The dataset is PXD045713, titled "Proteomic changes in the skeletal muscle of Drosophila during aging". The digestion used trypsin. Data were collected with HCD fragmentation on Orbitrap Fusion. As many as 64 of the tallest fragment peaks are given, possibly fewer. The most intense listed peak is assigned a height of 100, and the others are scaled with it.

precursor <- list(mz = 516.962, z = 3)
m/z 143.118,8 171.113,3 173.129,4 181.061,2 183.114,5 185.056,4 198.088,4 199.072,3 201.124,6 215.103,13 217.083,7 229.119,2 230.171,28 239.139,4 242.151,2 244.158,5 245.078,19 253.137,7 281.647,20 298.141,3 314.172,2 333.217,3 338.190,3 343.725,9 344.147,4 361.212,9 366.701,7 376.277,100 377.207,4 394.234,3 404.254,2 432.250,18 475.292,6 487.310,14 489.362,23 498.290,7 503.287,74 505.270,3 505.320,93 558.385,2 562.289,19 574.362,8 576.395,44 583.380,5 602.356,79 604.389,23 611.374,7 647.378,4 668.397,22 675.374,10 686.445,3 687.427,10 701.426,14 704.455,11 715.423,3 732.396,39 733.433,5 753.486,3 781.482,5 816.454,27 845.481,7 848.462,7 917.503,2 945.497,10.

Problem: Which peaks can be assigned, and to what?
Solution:
376.28  y1
505.32  y2
604.39  y3
733.43  y4
848.46  y5
361.21  b1
432.25  b2
503.29  b3
602.36  b4
701.43  b5
816.45  b6
945.50  b7
487.31  y2-H2O
244.16  y2-H2O^2
715.42  y4-H2O
333.22  a1
404.25  a2
475.29  a3
574.36  a4
917.50  a7
143.12  AV-CO internal
171.11  AV internal
201.12  EV-CO internal
215.10  VD internal
217.08  DE-CO internal
229.12  EV internal
242.15  AAV internal
245.08  DE internal
314.17  VVD internal
344.15  VDE internal
230.17  cleaved tag

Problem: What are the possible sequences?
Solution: [TMT6plex]-MAAVVDEVEK[TMT6plex] [0.99]
Further peaks fit a co-eluting peptide: [TMT6plex]-M[Oxidation]QGLGLQSLK[TMT6plex]/3 at m/z 516.98, with y2 489.36, b2 505.27, b3 562.29, y3 576.40, b4 675.37, y4 704.46, b5 732.40, b6 845.48